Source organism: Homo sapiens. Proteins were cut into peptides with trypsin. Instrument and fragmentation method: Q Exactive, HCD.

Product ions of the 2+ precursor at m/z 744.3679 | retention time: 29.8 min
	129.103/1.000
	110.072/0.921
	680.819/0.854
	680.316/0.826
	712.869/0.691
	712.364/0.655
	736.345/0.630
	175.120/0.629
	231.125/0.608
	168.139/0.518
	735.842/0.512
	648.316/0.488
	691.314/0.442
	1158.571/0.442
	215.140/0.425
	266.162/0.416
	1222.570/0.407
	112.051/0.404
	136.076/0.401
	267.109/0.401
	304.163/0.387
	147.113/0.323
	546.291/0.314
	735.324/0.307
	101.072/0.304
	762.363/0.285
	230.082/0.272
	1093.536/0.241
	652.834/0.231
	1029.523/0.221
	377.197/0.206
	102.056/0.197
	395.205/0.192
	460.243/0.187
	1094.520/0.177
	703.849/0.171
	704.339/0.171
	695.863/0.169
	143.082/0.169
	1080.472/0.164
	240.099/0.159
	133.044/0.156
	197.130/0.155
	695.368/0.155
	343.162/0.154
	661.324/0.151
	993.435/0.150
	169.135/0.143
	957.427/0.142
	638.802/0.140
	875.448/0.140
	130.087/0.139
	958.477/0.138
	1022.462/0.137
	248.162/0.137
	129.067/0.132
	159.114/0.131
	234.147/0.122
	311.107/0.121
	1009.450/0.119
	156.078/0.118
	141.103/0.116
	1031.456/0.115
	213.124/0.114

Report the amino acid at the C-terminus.
Arginine, symbol R.

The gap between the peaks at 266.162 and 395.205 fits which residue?
The residue mass of glutamate (E) is 129.043, which matches the gap of 129.043.

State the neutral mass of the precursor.
It comes to 1486.721 Da, via (m/z − 1.00728) × 2.

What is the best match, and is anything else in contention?
KHEAM[+15.9949]ITDLEER
Match probability: 99%

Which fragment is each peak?
102.056 (imm(E)) | 110.072 (imm(H)) | 175.120 (y1) | 266.162 (b2) | 304.163 (y2) | 377.197 (b3-H2O) | 395.205 (b3) | 546.291 (y4) | 648.316 (y11-CH4SO++) | 661.324 (y5) | 680.316 (y11++) | 680.819 (y11++ isotope) | 712.364 (precursor-CH4SO++) | 712.869 (precursor-CH4SO++ isotope) | 735.842 (precursor-NH3++) | 736.345 (precursor-NH3++ isotope) | 762.363 (y6) | 875.448 (y7) | 1029.523 (y9-CH4SO) | 1093.536 (y9) | 1158.571 (y10-CH4SO) | 1222.570 (y10)